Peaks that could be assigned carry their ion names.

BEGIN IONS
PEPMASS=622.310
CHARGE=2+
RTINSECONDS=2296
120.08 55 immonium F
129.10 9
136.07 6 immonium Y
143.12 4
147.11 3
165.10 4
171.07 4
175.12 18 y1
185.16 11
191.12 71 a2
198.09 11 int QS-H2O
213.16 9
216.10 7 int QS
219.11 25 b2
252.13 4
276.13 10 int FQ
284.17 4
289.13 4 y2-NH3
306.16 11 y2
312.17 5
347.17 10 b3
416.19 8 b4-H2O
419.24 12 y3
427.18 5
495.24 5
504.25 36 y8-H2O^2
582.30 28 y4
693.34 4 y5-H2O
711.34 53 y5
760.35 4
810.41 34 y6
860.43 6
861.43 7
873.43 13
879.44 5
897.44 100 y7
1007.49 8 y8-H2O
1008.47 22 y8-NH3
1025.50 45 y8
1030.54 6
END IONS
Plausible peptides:
#1 AFQSVEYIMR (confidence 0.99)
Elemental formula: C56H86N14O16S | Intensity explained: 84% | Cleavages seen: 8 of 9 | Precursor neutral mass: 1242.605 Da | Order taken from the database: A1-F2

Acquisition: Protein digestion was performed with trypsin. Fragmentation was carried out by HCD, with Orbitrap Exploris 480 as the instrument.